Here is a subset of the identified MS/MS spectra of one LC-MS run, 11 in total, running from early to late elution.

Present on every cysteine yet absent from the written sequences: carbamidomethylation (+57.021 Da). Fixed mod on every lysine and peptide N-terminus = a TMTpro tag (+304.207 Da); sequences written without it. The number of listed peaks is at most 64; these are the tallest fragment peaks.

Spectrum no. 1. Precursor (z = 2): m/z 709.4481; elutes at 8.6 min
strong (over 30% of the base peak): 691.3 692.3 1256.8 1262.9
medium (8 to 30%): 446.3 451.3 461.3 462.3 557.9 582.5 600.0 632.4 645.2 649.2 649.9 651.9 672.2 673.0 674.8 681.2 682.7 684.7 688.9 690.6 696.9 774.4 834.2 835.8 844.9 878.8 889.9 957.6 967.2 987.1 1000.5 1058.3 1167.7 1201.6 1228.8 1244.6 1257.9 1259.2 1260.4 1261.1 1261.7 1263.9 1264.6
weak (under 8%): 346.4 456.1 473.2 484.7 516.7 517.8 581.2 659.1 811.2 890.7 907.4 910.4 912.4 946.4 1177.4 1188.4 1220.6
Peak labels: 645.2 = y3, 451.3 = y1, 461.3 = b1, 957.6 = y6, 910.4 = b5
Proposed sequence: RLQAHGK
Conf.: good
Intensity explained: 7%
Measured neutral mass: 1416.882 Da
Residues whose order the peaks leave open: L2-A4

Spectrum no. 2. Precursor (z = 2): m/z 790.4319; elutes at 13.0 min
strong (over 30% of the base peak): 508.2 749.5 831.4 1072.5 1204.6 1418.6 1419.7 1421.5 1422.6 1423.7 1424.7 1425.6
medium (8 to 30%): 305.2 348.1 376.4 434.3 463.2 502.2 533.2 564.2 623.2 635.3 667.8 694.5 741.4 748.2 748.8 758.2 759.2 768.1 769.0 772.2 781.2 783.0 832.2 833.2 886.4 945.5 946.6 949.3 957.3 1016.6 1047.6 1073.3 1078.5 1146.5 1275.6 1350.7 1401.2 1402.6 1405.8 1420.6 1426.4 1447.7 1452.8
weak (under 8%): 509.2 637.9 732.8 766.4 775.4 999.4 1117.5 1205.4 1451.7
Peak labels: 1072.5 = b7, 831.4 = y5, 749.5 = b4, 508.2 = y2, 832.2 = y5 isotope, 781.2 = prec-H2O^2, 623.2 = y3, 1047.6 = y7, 886.4 = b5, 434.3 = b1, 957.3 = b6, 533.2 = b2, 694.5 = y4, 1073.3 = b7 isotope, 1146.5 = y8, 509.2 = y2 isotope
Proposed sequence: EVTDHADGK
Conf.: firm
Intensity explained: 29%
Measured neutral mass: 1578.849 Da
Residues whose order the peaks leave open: T3-D4, G8-K9

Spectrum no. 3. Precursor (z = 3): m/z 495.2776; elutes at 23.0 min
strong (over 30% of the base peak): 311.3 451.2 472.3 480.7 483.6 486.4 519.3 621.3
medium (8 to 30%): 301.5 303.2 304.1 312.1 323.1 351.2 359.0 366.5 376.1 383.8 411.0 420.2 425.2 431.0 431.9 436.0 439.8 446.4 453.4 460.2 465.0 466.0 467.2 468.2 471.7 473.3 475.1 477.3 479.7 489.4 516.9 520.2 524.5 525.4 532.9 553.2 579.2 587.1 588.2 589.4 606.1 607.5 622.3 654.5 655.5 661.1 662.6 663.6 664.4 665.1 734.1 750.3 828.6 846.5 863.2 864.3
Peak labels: 621.3 = y5, 311.3 = y5^2, 483.6 = y8^2, 519.3 = b2, 480.7 = b6^2, 420.2 = b1, 734.1 = b4, 606.1 = b3, 622.3 = y5 isotope, 411.0 = y3, 532.9 = y9^2, 489.4 = prec-H2O^3, 655.5 = b9^2, 750.3 = y6, 588.2 = b3-H2O, 863.2 = b5, 439.8 = y7^2, 520.2 = b2 isotope, 589.4 = b3-H2O isotope, 864.3 = b5 isotope
Proposed sequence: DVSQEPLVHR
Conf.: firm
Intensity explained: 46%
Measured neutral mass: 1482.811 Da
Residues whose order the peaks leave open: V8-H9

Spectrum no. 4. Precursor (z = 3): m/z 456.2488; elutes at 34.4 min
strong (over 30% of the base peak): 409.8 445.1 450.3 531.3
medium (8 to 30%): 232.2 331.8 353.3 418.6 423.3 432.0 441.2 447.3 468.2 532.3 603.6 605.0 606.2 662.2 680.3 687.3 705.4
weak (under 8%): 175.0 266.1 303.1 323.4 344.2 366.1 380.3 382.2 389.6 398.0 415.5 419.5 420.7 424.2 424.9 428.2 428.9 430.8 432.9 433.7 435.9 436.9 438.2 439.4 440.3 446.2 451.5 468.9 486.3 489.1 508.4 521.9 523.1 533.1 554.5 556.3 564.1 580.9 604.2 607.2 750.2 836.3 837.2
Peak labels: 450.3 = prec-H2O^3, 409.8 = b5-H2O^2, 531.3 = y4, 468.2 = b6^2, 432.0 = y3, 705.4 = b4, 418.6 = b5^2, 532.3 = y4 isotope, 353.3 = b4^2, 687.3 = b4-H2O, 331.8 = y5^2, 662.2 = y5, 432.9 = y3 isotope, 836.3 = b5, 303.1 = y2, 604.2 = b3, 266.1 = y4^2, 382.2 = y6^2, 175.0 = y1, 837.2 = b5 isotope
Proposed sequence: VEATMVEQR
Conf.: firm
Intensity explained: 45%
Measured neutral mass: 1365.725 Da
Residues whose order the peaks leave open: V1-A3

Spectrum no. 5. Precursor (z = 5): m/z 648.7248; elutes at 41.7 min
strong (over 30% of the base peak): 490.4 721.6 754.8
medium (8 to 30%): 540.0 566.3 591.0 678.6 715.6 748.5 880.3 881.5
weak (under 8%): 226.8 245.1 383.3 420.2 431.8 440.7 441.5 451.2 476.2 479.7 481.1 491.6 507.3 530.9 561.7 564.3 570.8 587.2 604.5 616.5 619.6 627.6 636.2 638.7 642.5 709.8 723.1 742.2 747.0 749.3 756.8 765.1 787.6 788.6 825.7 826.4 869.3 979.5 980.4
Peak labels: 754.8 = y17^3, 721.6 = y16^3, 490.4 = b6^2, 540.0 = b7^2, 678.6 = y15^3, 880.3 = b5, 748.5 = y17-H2O^3, 881.5 = b5 isotope, 715.6 = y16-H2O^3 or y16-NH3^3, 787.6 = y18^3, 979.5 = b6, 440.7 = b5^2, 825.7 = y19^3, 636.2 = b3, 980.4 = b6 isotope
Proposed sequence: DSEEDVVETPAVSHDEHTHQEIK
Conf.: firm
Intensity explained: 81%
Measured neutral mass: 3238.588 Da
Residues whose order the peaks leave open: D1-E3, T9-K23

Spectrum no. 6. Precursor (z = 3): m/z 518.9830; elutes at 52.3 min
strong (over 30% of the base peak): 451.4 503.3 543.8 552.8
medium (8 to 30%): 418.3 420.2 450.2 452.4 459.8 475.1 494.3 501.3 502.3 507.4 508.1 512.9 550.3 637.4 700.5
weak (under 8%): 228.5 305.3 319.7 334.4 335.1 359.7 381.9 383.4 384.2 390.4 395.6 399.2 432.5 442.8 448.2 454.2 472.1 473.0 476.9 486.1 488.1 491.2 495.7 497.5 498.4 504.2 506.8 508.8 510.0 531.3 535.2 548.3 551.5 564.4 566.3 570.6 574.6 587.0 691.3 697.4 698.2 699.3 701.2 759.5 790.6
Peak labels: 543.8 = b8-H2O^2, 451.4 = y1, 552.8 = b8^2, 503.3 = b7^2, 494.3 = b7-H2O^2, 550.3 = y2, 452.4 = y1 isotope, 459.8 = b6^2, 637.4 = y3, 491.2 = b2, 691.3 = b4, 551.5 = y2 isotope
Proposed sequence: VSAEVQSVK
Conf.: good
Intensity explained: 53%
Measured neutral mass: 1553.927 Da
Residues whose order the peaks leave open: V1-S2, A3-E4, V5-Q6

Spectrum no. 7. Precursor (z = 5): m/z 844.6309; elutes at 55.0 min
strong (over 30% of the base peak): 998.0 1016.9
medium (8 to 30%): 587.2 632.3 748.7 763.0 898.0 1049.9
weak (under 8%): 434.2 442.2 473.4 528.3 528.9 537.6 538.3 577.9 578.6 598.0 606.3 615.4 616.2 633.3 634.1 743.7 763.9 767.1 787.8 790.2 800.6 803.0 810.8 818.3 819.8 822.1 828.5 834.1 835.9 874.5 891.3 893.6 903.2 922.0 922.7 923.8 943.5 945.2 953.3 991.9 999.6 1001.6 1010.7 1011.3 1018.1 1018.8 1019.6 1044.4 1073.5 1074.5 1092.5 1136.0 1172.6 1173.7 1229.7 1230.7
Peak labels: 1016.9 = y26^3, 998.0 = y25^3, 587.2 = b8^2, 632.3 = b3, 1049.9 = y27^3, 434.2 = b1, 1229.7 = b9, 1172.6 = b8, 943.5 = b17^2, 633.3 = b3 isotope, 1173.7 = b8 isotope, 1230.7 = b9 isotope
Proposed sequence: EPTPSEQVGPEGSGSAAGESRPILTEEERQEQTK
Conf.: good
Intensity explained: 59%
Measured neutral mass: 4218.118 Da
Residues whose order the peaks leave open: P2-T3, P4-Q7, P10-A17, G18-K34

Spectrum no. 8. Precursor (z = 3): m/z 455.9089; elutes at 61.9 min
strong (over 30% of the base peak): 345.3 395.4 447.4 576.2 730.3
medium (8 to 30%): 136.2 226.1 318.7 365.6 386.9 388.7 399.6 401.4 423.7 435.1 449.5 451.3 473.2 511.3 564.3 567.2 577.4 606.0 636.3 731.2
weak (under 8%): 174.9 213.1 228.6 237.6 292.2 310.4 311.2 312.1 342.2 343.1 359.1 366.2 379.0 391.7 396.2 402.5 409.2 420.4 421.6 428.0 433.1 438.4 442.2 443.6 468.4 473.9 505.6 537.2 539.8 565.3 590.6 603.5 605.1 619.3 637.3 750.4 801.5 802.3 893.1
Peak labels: 447.4 = b4^2, 730.3 = b3, 345.3 = y3, 567.2 = b2, 636.3 = y5, 473.2 = y4, 511.3 = b5^2, 318.7 = y5^2, 136.2 = imm. Y, 731.2 = b3 isotope, 473.9 = y7^2, 420.4 = b1, 539.8 = b6^2, 637.3 = y5 isotope
Proposed sequence: DFYYQGLR
Conf.: firm
Intensity explained: 34%
Measured neutral mass: 1364.705 Da
Residues whose order the peaks leave open: L7-R8

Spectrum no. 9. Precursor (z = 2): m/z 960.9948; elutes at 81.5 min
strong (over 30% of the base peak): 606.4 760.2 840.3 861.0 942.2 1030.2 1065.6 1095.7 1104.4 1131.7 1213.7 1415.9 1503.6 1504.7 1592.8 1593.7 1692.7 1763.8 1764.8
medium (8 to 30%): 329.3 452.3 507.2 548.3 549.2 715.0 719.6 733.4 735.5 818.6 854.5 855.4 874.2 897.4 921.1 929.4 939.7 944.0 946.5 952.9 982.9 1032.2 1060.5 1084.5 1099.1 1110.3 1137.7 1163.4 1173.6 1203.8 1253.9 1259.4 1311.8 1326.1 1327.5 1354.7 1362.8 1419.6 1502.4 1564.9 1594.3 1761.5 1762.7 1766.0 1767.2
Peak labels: 606.4 = b3, 1592.8 = b12, 329.3 = y3, 719.6 = b4, 929.4 = b6-NH3, 946.5 = b6, 507.2 = b2
Proposed sequence: DSVINLSESVEDGPR
Conf.: good
Intensity explained: 11%
Measured neutral mass: 1919.975 Da
Residues whose order the peaks leave open: D1-S2, N5-L6, S7-D12, G13-R15

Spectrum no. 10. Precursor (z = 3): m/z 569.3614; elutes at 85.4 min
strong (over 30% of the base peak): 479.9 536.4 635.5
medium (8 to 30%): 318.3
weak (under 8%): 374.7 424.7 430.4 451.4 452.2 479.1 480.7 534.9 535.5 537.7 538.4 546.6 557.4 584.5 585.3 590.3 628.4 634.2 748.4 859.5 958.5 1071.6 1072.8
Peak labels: 536.4 = b8^2, 635.5 = y3, 479.9 = b7^2, 318.3 = y3^2, 1071.6 = b8, 430.4 = b6^2, 451.4 = y1, 537.7 = y7^2, 628.4 = b10^2, 748.4 = y4, 538.4 = y2, 374.7 = y4^2, 859.5 = b6, 1072.8 = b8 isotope, 452.2 = y1 isotope
Proposed sequence: DAAAILVLPSK
Conf.: firm
Intensity explained: 92%
Measured neutral mass: 1705.062 Da
Residues whose order the peaks leave open: D1-A4

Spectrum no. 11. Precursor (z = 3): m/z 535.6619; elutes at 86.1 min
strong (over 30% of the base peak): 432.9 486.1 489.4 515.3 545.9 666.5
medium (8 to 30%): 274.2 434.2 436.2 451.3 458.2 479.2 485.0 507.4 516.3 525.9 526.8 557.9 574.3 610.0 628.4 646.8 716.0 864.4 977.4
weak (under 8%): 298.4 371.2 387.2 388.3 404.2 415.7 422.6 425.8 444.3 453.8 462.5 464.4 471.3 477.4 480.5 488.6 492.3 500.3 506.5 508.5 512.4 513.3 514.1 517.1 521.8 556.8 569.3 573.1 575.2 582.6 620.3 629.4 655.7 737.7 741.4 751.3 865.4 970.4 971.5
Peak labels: 489.4 = b6^2, 515.3 = y5, 666.5 = b10^2, 545.9 = b7^2, 432.9 = b5^2, 574.3 = b8^2, 610.0 = b9^2, 628.4 = y6, 716.0 = b11^2, 864.4 = b5, 274.2 = y2, 434.2 = b1, 458.2 = y4, 516.3 = y5 isotope, 977.4 = b6, 741.4 = y7, 629.4 = y6 isotope, 865.4 = b5 isotope, 751.3 = b4, 371.2 = y7^2, 387.2 = y3, 620.3 = b3
Proposed sequence: ESVMIIIGALVR
Conf.: firm
Intensity explained: 62%
Measured neutral mass: 1603.964 Da
Residues whose order the peaks leave open: S2-V3

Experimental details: The sample under study is from Mus musculus. Mouse liver proteins digested with trypsin, peptides labelled with TMTpro 16-plex, pooled 1:1 across channels, C18 SPE; Orbitrap Eclipse LC-MS with hrMS2, SPS-MS3 or RTS-MS3 acquisition, with or without FAIMS. Conditions of this sample: material: liver; mixed channels: liver from 8 mouse strains (129S1/SvImJ, A/J, C57BL/6J, CAST/EiJ, NOD/ShiLtJ, NZO/HlLtJ, PWK/PhJ, WSB/EiJ). Enzyme used for proteolysis: trypsin. For these measurements the instrument was Orbitrap Eclipse and fragmentation was done by CID. Expect fragment mass errors of up to 0.5 m/z.